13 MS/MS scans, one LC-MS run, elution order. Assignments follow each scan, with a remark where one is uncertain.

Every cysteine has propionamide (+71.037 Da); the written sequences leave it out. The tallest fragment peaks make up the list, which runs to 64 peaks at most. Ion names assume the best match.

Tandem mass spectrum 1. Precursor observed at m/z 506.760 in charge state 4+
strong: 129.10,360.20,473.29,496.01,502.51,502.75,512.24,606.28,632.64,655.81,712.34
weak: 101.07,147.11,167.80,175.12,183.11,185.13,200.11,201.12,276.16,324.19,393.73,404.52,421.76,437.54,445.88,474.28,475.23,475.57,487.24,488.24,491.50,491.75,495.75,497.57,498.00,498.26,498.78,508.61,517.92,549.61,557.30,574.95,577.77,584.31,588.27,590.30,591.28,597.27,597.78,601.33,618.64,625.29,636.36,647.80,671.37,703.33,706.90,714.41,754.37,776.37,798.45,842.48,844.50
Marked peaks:
  175.12 y1 +R
  360.20 y3 +NA
  473.29 y4 +I
  577.77 y11++
  606.28 y12++ +G
  404.52 y12+++
  655.81 y13++ +V
  437.54 y13+++
  632.64 y18+++
  488.24 b4
  714.41 b6 +II
  776.37 b15++
  517.92 b15+++
  597.27 y12-H2O++
  502.51 p-NH3++++
  101.07 Imm-Q
  502.75 p-NH3++++ 13C
  597.78 y12-H2O++ 13C
Best match: KEETIIVGGAGSQDKINAR, carrying a calcium ion in place of two protons (+37.947 Da) at an undetermined site, high

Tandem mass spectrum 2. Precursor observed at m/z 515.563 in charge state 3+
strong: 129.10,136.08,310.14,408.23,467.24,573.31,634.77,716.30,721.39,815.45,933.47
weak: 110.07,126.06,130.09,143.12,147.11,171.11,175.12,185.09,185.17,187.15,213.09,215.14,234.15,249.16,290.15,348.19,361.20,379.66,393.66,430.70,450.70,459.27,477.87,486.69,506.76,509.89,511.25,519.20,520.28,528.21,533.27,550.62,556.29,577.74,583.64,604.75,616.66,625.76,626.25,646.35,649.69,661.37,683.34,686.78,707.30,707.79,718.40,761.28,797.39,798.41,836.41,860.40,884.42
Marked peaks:
  175.12 y1 +R
  459.27 y4 +GNL
  573.31 y5 +N
  528.21 y9++
  577.74 y10++ +V
  634.77 y11++ +N
  716.30 y12++ +Y
  477.87 y12+++
  556.29 y5-NH3
  519.20 y9-H2O++
  625.76 y11-H2O++
  626.25 y11-NH3++
  707.30 y12-H2O++
  707.79 y12-NH3++
  249.16 a2
  509.89 p-NH3+++
  136.08 Imm-Y
Best match: IYNVEEADNGNLR with a calcium ion in place of two protons (+37.947 Da) (unlocalised), high
Protein: NADPH-dependent glutamate synthase beta chain (SAMN02745219_00786, A0A1M6CWT1)

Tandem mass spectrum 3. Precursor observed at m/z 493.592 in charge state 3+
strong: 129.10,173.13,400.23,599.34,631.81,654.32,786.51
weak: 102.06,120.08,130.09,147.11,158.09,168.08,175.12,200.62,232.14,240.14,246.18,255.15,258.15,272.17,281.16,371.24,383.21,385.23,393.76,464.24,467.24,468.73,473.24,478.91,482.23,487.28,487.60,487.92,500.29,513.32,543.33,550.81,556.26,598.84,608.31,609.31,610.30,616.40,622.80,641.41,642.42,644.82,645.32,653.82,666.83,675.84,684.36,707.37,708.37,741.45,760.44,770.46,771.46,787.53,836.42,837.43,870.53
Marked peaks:
  175.12 y1 +R
  272.17 y2 +P
  371.24 y3 +V
  543.33 y5 +AT
  675.84 y12++
  468.73 b8++
  158.09 y1-NH3
  255.15 y2-NH3
  666.83 y12-H2O++
  487.92 p-NH3+++
Best match: KPTTILEDATVPR, carrying a calcium ion in place of two protons (+37.947 Da) at an undetermined site, low

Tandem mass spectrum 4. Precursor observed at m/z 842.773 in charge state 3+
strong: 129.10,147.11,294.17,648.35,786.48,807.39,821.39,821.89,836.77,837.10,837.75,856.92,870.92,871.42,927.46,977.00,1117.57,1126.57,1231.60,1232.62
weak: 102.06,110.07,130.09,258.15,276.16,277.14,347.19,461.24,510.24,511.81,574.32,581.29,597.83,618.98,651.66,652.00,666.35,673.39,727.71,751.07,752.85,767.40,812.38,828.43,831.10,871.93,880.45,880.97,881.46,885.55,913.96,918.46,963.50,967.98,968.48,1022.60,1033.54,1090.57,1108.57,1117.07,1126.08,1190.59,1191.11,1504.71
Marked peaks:
  147.11 y1 +K
  276.16 y2 +E
  347.19 y3 +A
  461.24 y4 +N
  574.32 y5 +I
  673.39 y6 +V
  786.48 y7 +I
  885.55 y8 +V
  1022.60 y9 +H
  511.81 y9++
  597.83 y11++ +GD
  648.35 y12++ +T
  880.45 y16++
  1117.07 y20++
  294.17 b2 +HR
  666.35 b5 +PQF
  767.40 b6 +T
  1231.60 b10
  1504.71 b13 +TGD
  752.85 b13++
  821.39 b14++ +H
  870.92 b15++ +V
  927.46 b16++ +I
  977.00 b17++ +V
  1033.54 b18++ +I
  1090.57 b19++ +N
  1126.08 b20++ +A
  1190.59 b21++ +E
  129.10 y1-H2O
  130.09 y1-NH3
  258.15 y2-H2O
  871.93 y16-NH3++
  1108.57 y20-NH3++
  277.14 b2-NH3
  812.38 b14-H2O++
  918.46 b16-H2O++
  967.98 b17-H2O++
  968.48 b17-NH3++
  1117.57 b20-NH3++
  836.77 p-H2O+++
  837.10 p-NH3+++
  102.06 Imm-E
  110.07 Imm-H
  821.89 b14++ 13C
  871.42 b15++ 13C
  1126.57 b20++ 13C
Best match: HRPQFTPH(+15.99)VDTGDHVIVINAEK, low; alternatively HRPQFTP(+15.99)HVDTGDHVIVINAEK, very low
Positional isomers that this scan does not fully resolve.

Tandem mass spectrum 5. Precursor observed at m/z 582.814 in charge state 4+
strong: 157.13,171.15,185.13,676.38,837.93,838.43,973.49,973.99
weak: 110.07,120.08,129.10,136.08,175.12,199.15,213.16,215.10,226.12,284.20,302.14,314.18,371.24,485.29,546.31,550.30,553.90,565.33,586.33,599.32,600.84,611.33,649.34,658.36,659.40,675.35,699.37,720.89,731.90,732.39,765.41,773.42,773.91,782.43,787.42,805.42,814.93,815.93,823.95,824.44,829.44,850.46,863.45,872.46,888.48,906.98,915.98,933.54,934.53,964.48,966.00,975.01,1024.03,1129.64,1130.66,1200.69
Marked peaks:
  676.38 y5
  805.42 y6 +E
  933.54 y7 +K
  1129.64 y9 +PV
  565.33 y9++
  1200.69 y10 +A
  600.84 y10++
  658.36 y11++ +D
  731.90 y12++ +F
  773.42 y13++ +T(-18.01)
  823.95 y14++ +T
  872.46 y15++ +P
  915.98 y16++ +S
  973.49 y17++ +D
  649.34 y17+++
  185.13 b2 +AI
  284.20 b3 +V
  129.10 y1-H2O
  787.42 y6-H2O
  814.93 y14-H2O++
  863.45 y15-H2O++
  906.98 y16-H2O++
  964.48 y17-H2O++
  765.41 b8-H2O
  157.13 a2
  171.15 internal VV-CO
  199.15 internal VV
  213.16 internal IV
  215.10 internal VD
  302.14 internal VDS
  314.18 internal VVD
  120.08 Imm-F
  732.39 y12++ 13C
  973.99 y17++ 13C
Best match: AIVVDSPTT(-18.01)FDAPVKEPERFK, low; alternatively AIVVDSPT(-18.01)TFDAPVKEPERFK, low
Positional isomers that this scan does not fully resolve.
Protein: Aldehyde:ferredoxin oxidoreductase (SAMN02745219_01163, A0A1M6EA57)

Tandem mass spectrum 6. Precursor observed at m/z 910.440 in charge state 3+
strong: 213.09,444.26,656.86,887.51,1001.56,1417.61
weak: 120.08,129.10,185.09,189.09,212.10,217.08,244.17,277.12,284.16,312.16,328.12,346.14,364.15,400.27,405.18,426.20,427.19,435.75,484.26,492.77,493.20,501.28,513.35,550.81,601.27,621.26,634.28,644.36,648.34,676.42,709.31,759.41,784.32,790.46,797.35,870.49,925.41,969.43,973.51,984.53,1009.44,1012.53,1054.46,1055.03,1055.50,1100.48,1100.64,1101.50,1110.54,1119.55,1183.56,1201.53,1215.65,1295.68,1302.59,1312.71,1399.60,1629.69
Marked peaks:
  244.17 y2 +PK
  400.27 y3 +R
  513.35 y4 +I
  676.42 y5 +Y
  790.46 y6 +N
  887.51 y7 +P
  444.26 y7++
  1001.56 y8 +N
  501.28 y8++
  1100.64 y9 +V
  550.81 y9++
  1215.65 y10 +D
  1312.71 y11 +P
  656.86 y11++
  973.51 y17++
  1055.03 y18++ +Y
  217.08 b2 +DT
  364.15 b3 +F
  493.20 b4 +E
  621.26 b5 +Q
  784.32 b6 +Y
  969.43 b8 +KG
  1100.48 b9 +M
  1201.53 b10 +T
  601.27 b10++
  1302.59 b11 +T
  1417.61 b12 +D
  709.31 b12++
  1629.69 b14 +PD
  129.10 y1-H2O
  870.49 y7-NH3
  435.75 y7-NH3++
  984.53 y8-NH3
  492.77 y8-NH3++
  1295.68 y11-NH3
  648.34 y11-NH3++
  1110.54 y19-NH3++
  346.14 b3-H2O
  1399.60 b12-H2O
  189.09 a2
  185.09 internal DP-CO
  212.10 internal NP
  213.09 internal DP
  277.12 internal FE
  312.16 internal PDV
  328.12 internal DPD
  405.18 internal FEQ
  426.20 internal PDVN
  120.08 Imm-F
Best match: DTFEQYKGMTTDPDVNPNYIRPK, very high
Bonds covered: 19 of 22; Protein: Adenylylsulfate reductase subunit A (SAMN02745219_03058, A0A1M6L506)

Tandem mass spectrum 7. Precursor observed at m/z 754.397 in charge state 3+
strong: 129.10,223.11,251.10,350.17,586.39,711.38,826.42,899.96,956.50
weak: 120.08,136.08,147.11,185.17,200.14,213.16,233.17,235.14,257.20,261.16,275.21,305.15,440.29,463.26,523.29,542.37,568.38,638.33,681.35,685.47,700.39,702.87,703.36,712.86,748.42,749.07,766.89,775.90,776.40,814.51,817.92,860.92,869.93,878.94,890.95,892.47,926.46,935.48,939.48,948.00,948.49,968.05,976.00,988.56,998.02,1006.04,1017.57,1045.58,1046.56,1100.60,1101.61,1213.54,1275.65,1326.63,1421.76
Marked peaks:
  147.11 y1 +K
  275.21 y2 +K
  586.39 y5 +PTL
  685.47 y6 +V
  814.51 y7 +E
  988.56 y8 +C
  1045.58 y9 +G
  523.29 y9++
  700.39 y13++
  775.90 y14++ +E(+21.98)
  826.42 y15++ +T
  899.96 y16++ +F
  956.50 y17++ +L
  1006.04 y18++ +V
  251.10 b2 +SY
  350.17 b3 +V
  463.26 b4 +L
  711.38 b6 +FT
  129.10 y1-H2O
  257.20 y2-H2O
  568.38 y5-H2O
  766.89 y14-H2O++
  817.92 y15-NH3++
  890.95 y16-H2O++
  223.11 a2
  185.17 internal VL-CO
  213.16 internal VL
  233.17 internal LF-CO
  261.16 internal LF
  440.29 internal PTLK
  120.08 Imm-F
  136.08 Imm-Y
  776.40 y14++ 13C
Best match: SYVLFTEPGSLGCEVPTLKK + a sodium ion in place of a proton (+21.982 Da) (site open), high
Protein: Dissimilatory adenylylsulfate reductase beta subunit (SAMN02745219_03057, A0A1M6L4Y0)

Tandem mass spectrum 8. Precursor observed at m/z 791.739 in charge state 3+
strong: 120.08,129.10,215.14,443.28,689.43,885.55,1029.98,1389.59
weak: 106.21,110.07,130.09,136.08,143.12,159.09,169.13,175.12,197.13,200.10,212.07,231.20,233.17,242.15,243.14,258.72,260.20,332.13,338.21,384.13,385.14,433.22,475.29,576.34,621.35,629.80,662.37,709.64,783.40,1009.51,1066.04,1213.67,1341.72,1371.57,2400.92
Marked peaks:
  260.20 y2 +LK
  475.29 y5 +GSA
  576.34 y6 +T
  689.43 y7 +I
  885.55 y9 +PV
  443.28 y9++
  1009.51 y19++
  1066.04 y20++ +L
  243.14 b2 +EL
  1389.59 b12
  129.10 y1-H2O
  130.09 y1-NH3
  338.21 b3-H2O
  1371.57 b12-H2O
  215.14 a2
  169.13 internal VP-CO
  197.13 internal VP
  385.14 internal PGDD
  120.08 Imm-F
  136.08 Imm-Y
Best match: ELLSTYEFPGDDVPVITGSALK and a sodium ion in place of a proton (+21.982 Da), position not fixed by the fragments, low

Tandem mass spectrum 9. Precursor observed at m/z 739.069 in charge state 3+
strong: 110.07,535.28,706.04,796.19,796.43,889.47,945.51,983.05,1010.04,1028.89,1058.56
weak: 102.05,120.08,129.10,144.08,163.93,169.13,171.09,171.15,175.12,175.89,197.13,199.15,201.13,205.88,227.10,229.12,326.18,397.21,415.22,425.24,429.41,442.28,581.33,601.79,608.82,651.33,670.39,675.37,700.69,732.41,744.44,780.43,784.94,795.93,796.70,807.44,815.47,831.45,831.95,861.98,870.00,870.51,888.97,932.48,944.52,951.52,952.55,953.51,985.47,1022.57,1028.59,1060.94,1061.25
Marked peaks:
  175.12 y1 +R
  744.44 y6
  815.47 y7 +A
  1028.59 y9 +NV
  675.37 y12++ +VAE(+21.98)
  795.93 y14++ +QL
  831.45 y15++ +A
  888.97 y16++ +D
  945.51 y17++ +L
  1010.04 y18++ +E
  1058.56 y19++ +P
  706.04 y19+++
  197.13 b2 +VP
  326.18 b3 +E
  169.13 a2
  102.05 Imm-E
  796.43 y14++ 13C
  831.95 y15++ 13C
  889.47 y16++ 13C
Best match: VPELDAQLVAENVAAQIEKR, carrying a sodium ion in place of a proton (+21.982 Da) at an undetermined site, high
Protein: Small ribosomal subunit protein uS3 (rpsC, A0A1M6G884)

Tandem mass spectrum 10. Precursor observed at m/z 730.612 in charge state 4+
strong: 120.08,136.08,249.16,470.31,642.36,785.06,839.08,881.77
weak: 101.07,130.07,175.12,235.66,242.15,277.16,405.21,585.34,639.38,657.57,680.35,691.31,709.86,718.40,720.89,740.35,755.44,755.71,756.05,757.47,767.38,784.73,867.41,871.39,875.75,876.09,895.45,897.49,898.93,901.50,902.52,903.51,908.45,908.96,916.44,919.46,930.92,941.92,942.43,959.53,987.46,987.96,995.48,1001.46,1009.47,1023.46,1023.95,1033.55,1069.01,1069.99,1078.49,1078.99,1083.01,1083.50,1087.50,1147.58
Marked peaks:
  175.12 y1 +R
  470.31 y4 +PVV
  235.66 y4++
  585.34 y5 +D
  642.36 y6 +G
  755.44 y7 +I
  902.52 y8 +F
  959.53 y9 +G
  720.89 y13++
  755.71 y20+++
  784.73 y21+++ +S
  839.08 y22+++ +Y
  881.77 y23+++ +Q
  919.46 y24+++ +L
  277.16 b2 +YL
  405.21 b3 +Q
  740.35 b12++
  1009.47 b17++
  1083.01 b18++ +F
  249.16 a2
  242.15 internal LQ
  101.07 Imm-Q
  120.08 Imm-F
  136.08 Imm-Y
  756.05 y20+++ 13C
  1083.50 b18++ 13C
Best match: YLQYSPENPLHVPPWTGFIGDPVVR and a calcium ion in place of two protons (+37.947 Da), position not fixed by the fragments, high

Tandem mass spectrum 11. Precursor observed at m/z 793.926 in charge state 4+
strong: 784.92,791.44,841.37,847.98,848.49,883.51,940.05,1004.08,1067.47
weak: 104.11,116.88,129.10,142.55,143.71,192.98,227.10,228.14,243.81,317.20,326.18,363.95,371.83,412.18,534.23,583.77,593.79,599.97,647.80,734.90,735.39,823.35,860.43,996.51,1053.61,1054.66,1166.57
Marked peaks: no ion series assigned
Best match: none found

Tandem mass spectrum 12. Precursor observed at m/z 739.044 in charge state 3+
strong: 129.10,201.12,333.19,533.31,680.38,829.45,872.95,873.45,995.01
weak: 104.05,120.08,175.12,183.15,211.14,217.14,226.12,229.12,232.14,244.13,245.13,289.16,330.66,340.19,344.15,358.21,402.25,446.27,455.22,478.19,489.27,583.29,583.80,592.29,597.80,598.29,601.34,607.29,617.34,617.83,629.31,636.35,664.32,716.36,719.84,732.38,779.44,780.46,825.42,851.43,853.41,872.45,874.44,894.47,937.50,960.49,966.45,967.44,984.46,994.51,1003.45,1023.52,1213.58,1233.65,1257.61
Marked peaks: no ion series assigned
Best match: none found

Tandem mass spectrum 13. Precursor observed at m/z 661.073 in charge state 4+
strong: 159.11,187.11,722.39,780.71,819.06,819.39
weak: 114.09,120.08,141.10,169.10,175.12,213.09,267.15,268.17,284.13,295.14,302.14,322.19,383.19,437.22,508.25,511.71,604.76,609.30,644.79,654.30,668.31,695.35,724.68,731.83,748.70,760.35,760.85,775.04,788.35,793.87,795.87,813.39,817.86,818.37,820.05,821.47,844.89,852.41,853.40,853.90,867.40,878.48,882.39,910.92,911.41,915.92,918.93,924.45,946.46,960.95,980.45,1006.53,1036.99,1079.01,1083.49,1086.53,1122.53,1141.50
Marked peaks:
  175.12 y1 +R
  437.22 y3 +FD
  508.25 y4 +A
  609.30 y5 +T
  722.39 y6 +I
  821.47 y7 +V
  878.48 y8 +G
  1006.53 y9 +Q
  793.87 y14++
  915.92 y16++ +MI
  980.45 y17++ +E
  1036.99 y18++ +L
  1086.53 y19++ +V
  187.11 b2 +SV
  302.14 b3 +D
  169.10 b2-H2O
  284.13 b3-H2O
  924.45 b9-H2O
  159.11 a2
  213.09 internal DP
  268.17 internal PAV
  383.19 internal VDPA
  120.08 Imm-F
Best match: SVDPAVLEMIDVAQEQGVITAFDR + a calcium ion in place of two protons (+37.947 Da) (site open), high
Protein: Carbon monoxide dehydrogenase (SAMN02745219_00981, A0A1M6DNC7)

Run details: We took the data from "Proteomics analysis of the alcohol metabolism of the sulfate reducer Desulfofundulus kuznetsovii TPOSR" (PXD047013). The sample derives from Desulfofundulus sp. TPOSR. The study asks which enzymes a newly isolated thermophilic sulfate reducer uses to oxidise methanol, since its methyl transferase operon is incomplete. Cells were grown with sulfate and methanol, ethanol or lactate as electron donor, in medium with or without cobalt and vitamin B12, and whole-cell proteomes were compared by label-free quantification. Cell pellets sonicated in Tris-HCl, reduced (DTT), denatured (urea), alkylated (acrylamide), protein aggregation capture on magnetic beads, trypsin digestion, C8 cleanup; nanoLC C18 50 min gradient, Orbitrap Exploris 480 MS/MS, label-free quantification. Experimental condition: strain: TPOSR (DSM 110707); genome: GCF_011393055.1; material: cells; treatment: lactate (20 mM) as electron donor; time: mid-exponential phase. Proteolytic enzyme: trypsin. Run on Orbitrap Exploris 480, fragmented with HCD.